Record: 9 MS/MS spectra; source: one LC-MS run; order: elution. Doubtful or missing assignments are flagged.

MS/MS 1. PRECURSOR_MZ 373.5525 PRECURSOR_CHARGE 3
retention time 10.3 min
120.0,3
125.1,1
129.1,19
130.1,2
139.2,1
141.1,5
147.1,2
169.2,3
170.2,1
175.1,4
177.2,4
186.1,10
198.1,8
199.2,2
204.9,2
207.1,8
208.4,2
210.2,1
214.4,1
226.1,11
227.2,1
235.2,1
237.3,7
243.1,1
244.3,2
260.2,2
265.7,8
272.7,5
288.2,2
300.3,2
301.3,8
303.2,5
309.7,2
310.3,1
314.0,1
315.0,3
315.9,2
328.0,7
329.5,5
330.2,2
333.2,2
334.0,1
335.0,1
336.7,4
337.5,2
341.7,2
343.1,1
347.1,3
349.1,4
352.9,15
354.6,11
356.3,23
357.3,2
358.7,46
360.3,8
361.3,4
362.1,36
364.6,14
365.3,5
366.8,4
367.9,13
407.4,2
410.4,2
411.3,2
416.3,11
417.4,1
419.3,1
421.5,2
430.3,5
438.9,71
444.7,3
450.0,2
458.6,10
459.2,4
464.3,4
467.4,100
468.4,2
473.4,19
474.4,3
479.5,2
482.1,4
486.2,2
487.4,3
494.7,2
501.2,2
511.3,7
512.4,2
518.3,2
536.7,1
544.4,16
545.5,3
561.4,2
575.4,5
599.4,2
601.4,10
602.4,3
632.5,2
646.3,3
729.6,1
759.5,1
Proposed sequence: GKGFQGAIK[+57.0215]R (0.75)
Fragment ions: y1 (175.1), y2 (360.3), y3 (473.4), y4 (544.4), y5 (601.4), y5^2 (301.3), y6^2 (365.3), y7^2 (438.9), y8^2 (467.4), y9^3 (354.6), b2 (186.1), b5 (518.3), b6 (575.4), b6^2 (288.2), b7 (646.3), b3-17 (226.1), p-18^3 (367.9), y3 M+1 (474.4), y4 M+1 (545.5), y5 M+1 (602.4)

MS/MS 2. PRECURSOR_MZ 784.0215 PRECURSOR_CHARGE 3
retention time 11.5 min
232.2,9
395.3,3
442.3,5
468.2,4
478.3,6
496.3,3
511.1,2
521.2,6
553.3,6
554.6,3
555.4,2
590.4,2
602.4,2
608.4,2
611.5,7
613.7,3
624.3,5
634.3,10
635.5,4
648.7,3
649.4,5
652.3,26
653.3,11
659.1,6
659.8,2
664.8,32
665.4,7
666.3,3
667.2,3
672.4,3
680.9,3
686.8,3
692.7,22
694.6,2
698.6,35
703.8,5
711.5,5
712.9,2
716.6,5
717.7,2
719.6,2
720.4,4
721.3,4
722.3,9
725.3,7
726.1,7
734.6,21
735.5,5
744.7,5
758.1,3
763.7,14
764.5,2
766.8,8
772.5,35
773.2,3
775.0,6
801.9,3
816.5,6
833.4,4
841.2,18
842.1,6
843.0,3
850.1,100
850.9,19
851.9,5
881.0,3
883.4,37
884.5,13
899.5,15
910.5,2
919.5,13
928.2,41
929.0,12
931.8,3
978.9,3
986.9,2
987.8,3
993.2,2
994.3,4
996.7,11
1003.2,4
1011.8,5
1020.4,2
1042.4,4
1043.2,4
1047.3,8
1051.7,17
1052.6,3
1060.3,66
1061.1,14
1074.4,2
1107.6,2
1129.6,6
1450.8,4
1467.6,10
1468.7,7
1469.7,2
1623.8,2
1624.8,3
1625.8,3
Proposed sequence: WATHGVPNHENSHPHQSSN[+0.9840]GR (0.98)
Calculated monoisotopic mass: 2349.0384 Da
Precursor mass error: +1.8 ppm
Bonds covered: 13 of 20
Taxon: Staphylococcus aureus
Fragment ions: y2 (232.2), y5 (521.2), y6 (649.4), y8 (883.4), y9 (1020.4), y10 (1107.6), y11^2 (611.5), y15^2 (850.1), y16^2 (899.5), y17^2 (928.2), y18^2 (996.7), y18^3 (664.8), y19^2 (1047.3), y19^3 (698.6), y20^3 (722.3), b4 (496.3), b5 (553.3), b6 (652.3), b10 (1129.6), b13 (1467.6), b13^2 (734.6), b19^2 (1060.3), b4-18 (478.3), b6-18 (634.3), y19-18^3 or y19-17^3 (692.7), y15-18^2 or y15-17^2 (841.2), b6-18 M+1 (635.5), b6 M+1 (653.3), y8 M+1 (884.5), b13 M+1 (1468.7)

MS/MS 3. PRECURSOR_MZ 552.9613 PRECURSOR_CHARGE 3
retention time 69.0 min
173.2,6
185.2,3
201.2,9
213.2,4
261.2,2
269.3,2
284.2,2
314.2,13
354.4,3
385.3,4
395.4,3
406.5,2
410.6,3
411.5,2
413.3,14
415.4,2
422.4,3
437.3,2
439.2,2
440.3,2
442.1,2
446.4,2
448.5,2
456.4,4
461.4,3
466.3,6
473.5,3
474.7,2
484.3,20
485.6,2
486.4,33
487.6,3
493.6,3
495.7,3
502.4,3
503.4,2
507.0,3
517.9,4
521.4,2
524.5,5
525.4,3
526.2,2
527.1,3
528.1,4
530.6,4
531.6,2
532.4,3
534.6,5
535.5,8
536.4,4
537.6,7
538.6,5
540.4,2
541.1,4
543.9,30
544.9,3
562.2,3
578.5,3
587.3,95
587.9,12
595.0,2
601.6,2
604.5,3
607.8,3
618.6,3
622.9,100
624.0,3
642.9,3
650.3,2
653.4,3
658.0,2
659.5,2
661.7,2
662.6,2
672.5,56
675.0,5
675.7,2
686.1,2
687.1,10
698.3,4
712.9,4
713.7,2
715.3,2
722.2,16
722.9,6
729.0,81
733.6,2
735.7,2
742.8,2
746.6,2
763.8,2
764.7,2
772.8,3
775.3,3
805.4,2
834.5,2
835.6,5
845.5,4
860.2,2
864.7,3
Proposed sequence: SILVAPGKPFGEN[+0.9840]GNR (0.80); alternatively SILVAPGKPFGENGN[+0.9840]R (0.10)
The fragments leave the site open.
Taxon: Staphylococcus aureus
Fragment ions for the leading candidate: y11^2 (587.3), y12^2 (622.9), y13^2 (672.5), y14^2 (729.0), y14^3 (486.4), b2 (201.2), b3 (314.2), b4 (413.3), b5 (484.3)

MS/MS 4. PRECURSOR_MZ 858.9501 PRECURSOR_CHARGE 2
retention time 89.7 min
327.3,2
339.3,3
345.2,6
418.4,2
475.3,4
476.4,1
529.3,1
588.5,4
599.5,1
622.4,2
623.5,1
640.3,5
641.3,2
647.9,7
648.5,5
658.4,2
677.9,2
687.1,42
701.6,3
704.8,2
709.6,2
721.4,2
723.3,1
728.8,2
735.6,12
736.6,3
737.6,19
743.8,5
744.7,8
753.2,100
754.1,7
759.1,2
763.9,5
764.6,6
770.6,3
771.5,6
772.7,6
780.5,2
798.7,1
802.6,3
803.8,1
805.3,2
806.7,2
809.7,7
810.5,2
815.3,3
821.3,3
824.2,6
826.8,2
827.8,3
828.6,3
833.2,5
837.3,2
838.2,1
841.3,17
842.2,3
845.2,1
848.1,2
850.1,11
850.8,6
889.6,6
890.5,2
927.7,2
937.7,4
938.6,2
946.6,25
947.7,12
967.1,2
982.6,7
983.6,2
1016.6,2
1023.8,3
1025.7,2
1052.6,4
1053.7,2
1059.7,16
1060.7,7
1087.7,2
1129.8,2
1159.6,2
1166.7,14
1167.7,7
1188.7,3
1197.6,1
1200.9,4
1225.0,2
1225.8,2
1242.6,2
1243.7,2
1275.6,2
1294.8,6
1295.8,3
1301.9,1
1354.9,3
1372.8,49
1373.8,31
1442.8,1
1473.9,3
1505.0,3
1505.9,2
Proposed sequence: TAATPSEIGSTLIE[+57.0215]AAK (0.20); alternatively TAATPSEIGSTLIEAAK[+57.0215] (0.20)
The fragments leave the site open.
Fragment ions for the leading candidate: y4 (475.3), y5 (588.5), y6 (701.6), y7 (802.6), y8 (889.6), y9 (946.6), y10 (1059.7), y11 (1188.7), y12 (1275.6), y13 (1372.8), y13^2 (687.1), y14 (1473.9), y14^2 (737.6), b4 (345.2), b7 (658.4), b8 (771.5), b13 (1242.6), y13-18 (1354.9), b4-18 (327.3), b7-18 (640.3), p-18^2 (850.1), y4 M+1 (476.4), b7-18 M+1 (641.3), y7 M+1 (803.8), y8 M+1 (890.5), y9 M+1 (947.7), y10 M+1 (1060.7), b13 M+1 (1243.7), y13 M+1 (1373.8)

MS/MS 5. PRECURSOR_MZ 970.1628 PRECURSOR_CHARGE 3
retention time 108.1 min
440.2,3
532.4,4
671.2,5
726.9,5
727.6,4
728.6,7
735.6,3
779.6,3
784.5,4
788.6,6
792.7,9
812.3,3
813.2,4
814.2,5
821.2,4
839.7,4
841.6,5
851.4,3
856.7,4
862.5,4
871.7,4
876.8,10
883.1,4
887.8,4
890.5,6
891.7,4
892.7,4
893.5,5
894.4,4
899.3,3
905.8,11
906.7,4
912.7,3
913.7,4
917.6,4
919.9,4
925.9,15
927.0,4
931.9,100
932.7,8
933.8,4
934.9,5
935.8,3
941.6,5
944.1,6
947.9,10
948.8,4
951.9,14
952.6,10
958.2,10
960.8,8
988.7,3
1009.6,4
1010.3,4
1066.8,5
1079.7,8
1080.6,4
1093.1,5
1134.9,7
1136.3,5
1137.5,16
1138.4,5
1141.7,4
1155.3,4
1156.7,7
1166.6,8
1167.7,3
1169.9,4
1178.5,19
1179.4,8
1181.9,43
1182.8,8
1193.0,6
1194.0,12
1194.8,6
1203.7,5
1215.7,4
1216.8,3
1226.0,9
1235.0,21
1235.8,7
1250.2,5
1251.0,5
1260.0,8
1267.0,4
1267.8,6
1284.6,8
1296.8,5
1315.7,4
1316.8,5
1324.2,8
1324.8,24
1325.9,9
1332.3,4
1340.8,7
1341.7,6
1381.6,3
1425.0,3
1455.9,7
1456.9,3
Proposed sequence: no reliable match

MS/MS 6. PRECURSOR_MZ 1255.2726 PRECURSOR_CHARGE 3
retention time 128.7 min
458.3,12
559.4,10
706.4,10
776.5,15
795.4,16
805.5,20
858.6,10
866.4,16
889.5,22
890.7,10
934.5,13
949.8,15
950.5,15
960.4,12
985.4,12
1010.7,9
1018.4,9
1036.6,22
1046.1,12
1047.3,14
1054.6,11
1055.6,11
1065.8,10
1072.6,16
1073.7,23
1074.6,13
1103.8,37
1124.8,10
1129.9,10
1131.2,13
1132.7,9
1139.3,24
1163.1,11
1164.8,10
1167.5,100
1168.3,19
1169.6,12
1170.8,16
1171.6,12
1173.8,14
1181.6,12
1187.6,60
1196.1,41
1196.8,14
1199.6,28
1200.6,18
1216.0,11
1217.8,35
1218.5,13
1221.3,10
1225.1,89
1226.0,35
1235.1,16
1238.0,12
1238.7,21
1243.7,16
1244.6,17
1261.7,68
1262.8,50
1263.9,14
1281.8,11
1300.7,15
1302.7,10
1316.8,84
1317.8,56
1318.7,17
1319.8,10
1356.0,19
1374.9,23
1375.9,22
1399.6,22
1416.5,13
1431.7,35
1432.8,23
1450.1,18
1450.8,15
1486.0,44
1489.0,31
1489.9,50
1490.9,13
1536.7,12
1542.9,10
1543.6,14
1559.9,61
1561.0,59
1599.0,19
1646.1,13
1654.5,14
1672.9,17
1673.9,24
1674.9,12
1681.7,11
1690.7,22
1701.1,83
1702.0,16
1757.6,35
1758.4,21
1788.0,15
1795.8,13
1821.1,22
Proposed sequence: NHIWEDATSYVNGKEQAFIAN[+0.9840]IPTEEVFTAPDR (0.45); alternatively NHIWEDATSYVN[+0.9840]GKEQAFIANIPTEEVFTAPDR (0.45); alternatively NHIWEDATSYVNGKEQ[+0.9840]AFIANIPTEEVFTAPDR (0.05)
The fragments leave the site open.
Taxon: Staphylococcus aureus
Fragment ions for the leading candidate: y4 (458.3), y5 (559.4), y6 (706.4), y7 (805.5), y8 (934.5), y10 (1164.8), y11 (1261.7), y12 (1374.9), y13 (1489.9), y15 (1673.9), y16 (1821.1), y18^2 (1010.7), y20^2 (1139.3), y21^2 (1167.5), y22^2 (1225.1), y24^2 (1356.0), y25^2 (1399.6), y26^2 (1450.1), b6 (795.4), b7 (866.4), b9 (1054.6), b10 (1217.8), b11 (1316.8), b18^2 (1046.1), b23^2 (1300.7), b32^2 (1795.8), b8-17 (950.5), b9-18 (1036.6), b10-18 (1199.6), y28^2 or y14-18 (1542.9), b10-18 M+1 (1200.6), y11 M+1 (1262.8), b11 M+1 (1317.8), y12 M+1 (1375.9), y13 M+1 (1490.9), y15 M+1 (1674.9)

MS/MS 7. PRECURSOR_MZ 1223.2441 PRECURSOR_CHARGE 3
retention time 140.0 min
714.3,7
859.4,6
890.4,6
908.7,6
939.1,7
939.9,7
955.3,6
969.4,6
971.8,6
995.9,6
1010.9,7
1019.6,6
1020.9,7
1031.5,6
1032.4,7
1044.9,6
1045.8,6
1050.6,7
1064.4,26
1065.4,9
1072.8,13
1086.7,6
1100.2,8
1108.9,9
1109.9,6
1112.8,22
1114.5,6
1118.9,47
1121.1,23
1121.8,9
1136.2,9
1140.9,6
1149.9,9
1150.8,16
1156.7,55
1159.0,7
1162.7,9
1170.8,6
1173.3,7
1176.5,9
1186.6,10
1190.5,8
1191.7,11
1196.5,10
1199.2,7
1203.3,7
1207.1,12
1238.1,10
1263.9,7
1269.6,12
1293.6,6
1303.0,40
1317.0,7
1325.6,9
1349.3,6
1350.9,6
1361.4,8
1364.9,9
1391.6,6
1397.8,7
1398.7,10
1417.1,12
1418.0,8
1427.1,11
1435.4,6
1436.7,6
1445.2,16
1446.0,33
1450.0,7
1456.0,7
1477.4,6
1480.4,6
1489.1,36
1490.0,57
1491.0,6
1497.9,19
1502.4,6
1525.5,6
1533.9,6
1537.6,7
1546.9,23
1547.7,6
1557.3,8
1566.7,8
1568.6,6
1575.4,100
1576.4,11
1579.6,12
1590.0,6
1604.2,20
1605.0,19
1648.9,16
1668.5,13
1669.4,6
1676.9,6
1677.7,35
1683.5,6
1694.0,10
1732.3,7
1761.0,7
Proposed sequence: SILGFGDSGN[+0.9840]DEAYLSYLEHAYLMSNSRDEALK with an M+1 precursor (0.55); alternatively SILGFGDSGNDEAYLSYLEHAYLMSN[+0.9840]SRDEALK with an M+1 precursor (0.25)
Fragment ions for the leading candidate: y9 (1019.6), y10 (1150.8), y11 (1263.9), y13 (1497.9), y17^2 (1020.9), y25^2 (1446.0), y26^2 (1489.1), y28^2 (1575.4), y29^2 (1648.9), y30^2 (1677.7), y30^3 (1118.9), b29^2 (1604.2), b32^2 (1761.0), y18^2 or b11 (1064.4), y27^2 or b28^2 (1546.9)

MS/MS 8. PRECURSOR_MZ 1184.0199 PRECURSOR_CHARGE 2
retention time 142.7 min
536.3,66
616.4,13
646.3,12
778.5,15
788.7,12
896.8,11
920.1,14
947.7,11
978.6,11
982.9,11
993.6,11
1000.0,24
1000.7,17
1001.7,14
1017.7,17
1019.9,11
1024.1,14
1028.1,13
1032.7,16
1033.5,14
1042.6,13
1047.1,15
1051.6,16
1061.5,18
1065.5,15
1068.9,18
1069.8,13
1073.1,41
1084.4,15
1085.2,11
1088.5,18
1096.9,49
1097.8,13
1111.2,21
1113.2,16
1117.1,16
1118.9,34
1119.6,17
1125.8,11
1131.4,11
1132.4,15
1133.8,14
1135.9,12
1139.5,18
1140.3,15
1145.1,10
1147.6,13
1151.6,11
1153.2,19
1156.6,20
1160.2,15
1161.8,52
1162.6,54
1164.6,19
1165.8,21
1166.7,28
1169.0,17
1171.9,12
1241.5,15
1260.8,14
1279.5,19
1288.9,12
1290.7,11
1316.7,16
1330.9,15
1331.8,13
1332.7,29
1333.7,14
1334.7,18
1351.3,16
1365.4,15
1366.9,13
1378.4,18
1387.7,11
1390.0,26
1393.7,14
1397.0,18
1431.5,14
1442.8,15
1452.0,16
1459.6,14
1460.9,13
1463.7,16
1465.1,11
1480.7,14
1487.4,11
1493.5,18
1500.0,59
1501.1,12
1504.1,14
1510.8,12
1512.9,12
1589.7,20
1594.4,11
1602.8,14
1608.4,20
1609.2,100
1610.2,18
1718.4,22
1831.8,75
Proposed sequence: [+57.0215]-IMQESC[+57.0215]NMLDYFEIPYEK (0.75)
Fragment ions: y4 (536.3), y6 (778.5), y8 (1088.5), y10 (1316.7), b5 (646.3), b8 (1051.6), b9 (1164.6), b10 (1279.5), b11 (1442.8), b12 (1589.7), b14 (1831.8)

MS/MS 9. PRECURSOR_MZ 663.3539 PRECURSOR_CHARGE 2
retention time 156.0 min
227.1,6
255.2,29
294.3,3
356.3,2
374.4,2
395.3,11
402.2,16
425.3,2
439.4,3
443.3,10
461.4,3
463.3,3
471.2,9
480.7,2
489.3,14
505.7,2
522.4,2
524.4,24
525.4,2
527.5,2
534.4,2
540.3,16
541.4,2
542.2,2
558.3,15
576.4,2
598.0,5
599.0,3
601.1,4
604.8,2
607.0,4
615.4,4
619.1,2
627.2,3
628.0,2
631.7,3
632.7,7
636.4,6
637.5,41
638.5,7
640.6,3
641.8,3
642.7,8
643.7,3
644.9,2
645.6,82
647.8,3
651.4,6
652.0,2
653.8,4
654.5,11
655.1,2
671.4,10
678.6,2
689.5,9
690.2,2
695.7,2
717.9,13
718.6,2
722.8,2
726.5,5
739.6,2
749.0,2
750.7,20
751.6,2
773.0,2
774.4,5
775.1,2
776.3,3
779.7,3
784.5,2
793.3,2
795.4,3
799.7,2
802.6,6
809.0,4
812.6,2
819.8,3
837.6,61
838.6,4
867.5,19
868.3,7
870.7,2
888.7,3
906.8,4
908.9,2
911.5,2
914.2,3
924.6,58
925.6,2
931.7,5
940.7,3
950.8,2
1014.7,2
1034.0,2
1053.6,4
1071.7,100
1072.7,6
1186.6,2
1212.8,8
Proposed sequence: [+26.0157]-IDFSSILETFK (0.85)
Calculated monoisotopic mass: 1324.6915 Da
Precursor mass error: +1.3 ppm
Bonds covered: 9 of 10
Taxon: Staphylococcus aureus
Fragment ions: y2 (294.3), y3 (395.3), y4 (524.4), y5 (637.5), y6 (750.7), y7 (837.6), y8 (924.6), y9 (1071.7), y10 (1186.6), b2 (255.2), b3 (402.2), b4 (489.3), b5 (576.4), b6 (689.5), b7 (802.6), b8 (931.7), y9-18 (1053.6), b4-18 (471.2), b5-18 (558.3), b6-18 (671.4), b7-18 (784.5), a4 (461.4), p-18^2 (654.5), y4 M+1 (525.4), y5 M+1 (638.5), y6 M+1 (751.6), y7 M+1 (838.6), y8 M+1 (925.6), y9 M+1 (1072.7)

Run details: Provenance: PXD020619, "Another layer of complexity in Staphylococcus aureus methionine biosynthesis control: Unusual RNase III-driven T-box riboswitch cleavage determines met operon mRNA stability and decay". Sample: Staphylococcus aureus subsp. aureus str. Newman. The sample: strain: Newman; material: cells; medium: chemically defined medium without methionine; treatment: methionine addition after methionine deprivation; dose: 10 mM methionine; time: 240 min after methionine addition; method: Orbitrap Elite, label-free. Protein cleavage by trypsin. Fragmentation used: CID. Fragment tolerance: 0.5 m/z.